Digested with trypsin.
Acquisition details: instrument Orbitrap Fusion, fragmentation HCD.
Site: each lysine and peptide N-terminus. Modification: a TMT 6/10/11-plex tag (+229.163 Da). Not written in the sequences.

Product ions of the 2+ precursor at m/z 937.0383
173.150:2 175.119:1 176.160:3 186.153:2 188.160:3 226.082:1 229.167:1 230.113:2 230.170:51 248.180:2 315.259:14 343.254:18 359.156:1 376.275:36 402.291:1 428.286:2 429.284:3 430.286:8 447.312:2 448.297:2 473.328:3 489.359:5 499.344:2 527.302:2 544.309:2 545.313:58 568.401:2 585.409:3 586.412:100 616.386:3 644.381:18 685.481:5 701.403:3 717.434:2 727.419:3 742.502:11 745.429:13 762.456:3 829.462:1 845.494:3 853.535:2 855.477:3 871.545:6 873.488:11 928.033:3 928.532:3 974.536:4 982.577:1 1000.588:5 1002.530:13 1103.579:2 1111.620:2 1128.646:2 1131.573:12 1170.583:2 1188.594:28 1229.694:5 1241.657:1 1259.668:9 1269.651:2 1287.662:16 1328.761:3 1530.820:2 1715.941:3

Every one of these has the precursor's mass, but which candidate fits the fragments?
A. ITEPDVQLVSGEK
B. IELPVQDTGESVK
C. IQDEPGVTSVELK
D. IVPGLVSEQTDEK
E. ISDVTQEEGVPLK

Pick E, ISDVTQEEGVPLK. Totals of matched b and y ions: 3 for A, 4 for B, 5 for C, 3 for D and 21 for E.

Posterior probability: 99%
Ions assigned: 376.275: y1 | 489.359: y2 | 586.412: y3 | 685.481: y4 | 742.502: y5 | 871.545: y6 | 1000.588: y7 | 1128.646: y8 | 1229.694: y9 | 1328.761: y10 | 1530.820: y12 | 343.254: b1 | 430.286: b2 | 545.313: b3 | 644.381: b4 | 745.429: b5 | 873.488: b6 | 1002.530: b7 | 1131.573: b8 | 1188.594: b9 | 1287.662: b10 | 568.401: y3-H2O | 853.535: y6-H2O | 982.577: y7-H2O | 1111.620: y8-NH3 | 527.302: b3-H2O | 727.419: b5-H2O | 855.477: b6-H2O | 1170.583: b9-H2O | 1269.651: b10-H2O | 315.259: a1 | 402.291: a2 | 616.386: a4 | 717.434: a5 | 845.494: a6 | 974.536: a7 | 1103.579: a8 | 1259.668: a10 | 928.033: prec-H2O²⁺ | 928.532: prec-NH3²⁺ | 230.113: int TQ | 359.156: int TQE | 230.170: cleaved tag